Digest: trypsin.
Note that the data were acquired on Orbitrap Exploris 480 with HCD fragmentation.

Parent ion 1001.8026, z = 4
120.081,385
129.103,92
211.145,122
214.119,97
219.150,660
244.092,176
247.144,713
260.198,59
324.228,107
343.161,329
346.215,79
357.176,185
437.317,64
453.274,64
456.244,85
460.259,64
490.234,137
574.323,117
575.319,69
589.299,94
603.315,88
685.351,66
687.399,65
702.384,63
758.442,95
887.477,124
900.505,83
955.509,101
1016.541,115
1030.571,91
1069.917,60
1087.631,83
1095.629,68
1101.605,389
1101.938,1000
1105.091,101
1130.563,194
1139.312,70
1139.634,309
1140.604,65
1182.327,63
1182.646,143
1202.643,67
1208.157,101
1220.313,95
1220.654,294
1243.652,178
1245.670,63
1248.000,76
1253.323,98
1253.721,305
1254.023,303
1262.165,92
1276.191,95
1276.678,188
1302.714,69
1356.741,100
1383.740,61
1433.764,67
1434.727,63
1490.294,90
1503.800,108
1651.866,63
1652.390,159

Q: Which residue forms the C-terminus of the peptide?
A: Residue: lysine (K).

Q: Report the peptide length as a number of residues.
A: 35 amino acid residues.

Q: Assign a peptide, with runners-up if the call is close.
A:
* VFVNELPLILTNKLSDIADNKYFLLNEEAINEAIK - 99%

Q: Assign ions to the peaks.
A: 260.198 = y2, 574.323 = y5, 687.399 = y6, 758.442 = y7, 887.477 = y8, 1016.541 = y9, 1130.563 = y10, 1243.652 = y11, 1356.741 = y12, 1503.800 = y13, 1262.165 = y22++, 1433.764 = y25++, 1490.294 = y26++, 1651.866 = y29++, 1101.605 = y29+++, 1139.312 = y30+++, 1182.327 = y31+++, 1220.313 = y32+++, 1253.323 = y33+++, 247.144 = b2, 346.215 = b3, 460.259 = b4, 589.299 = b5, 702.384 = b6, 129.103 = y1-H2O, 685.351 = b6-NH3, 219.150 = a2, 211.145 = int(LP), 214.119 = int(VN), 244.092 = int(NE), 324.228 = int(LPL), 343.161 = int(VNE), 357.176 = int(NEL), 437.317 = int(LPLI), 453.274 = int(ELPL), 456.244 = int(VNEL), 490.234 = int(FVNE), 120.081 = Imm-F, 1101.938 = y29+++ isotope, 1220.654 = y32+++ isotope

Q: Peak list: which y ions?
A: y2, y5, y6, y7, y8, y9, y10, y11, y12, y13, y22, y25, y26, y29, y30, y31, y32 and y33.

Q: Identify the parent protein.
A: NUDIX hydrolase (Celly_0568, F0RAL0, Cellulophaga lytica), residues 4 to 38.

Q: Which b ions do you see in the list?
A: b2, b3, b4, b5 and b6.

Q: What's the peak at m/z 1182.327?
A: Ion: y31+++. m/z: 1182.327. Corresponds to the last 31 residues (ELPLILTNKLSDIADNKYFLLNEEAINEAIK), charge 3+.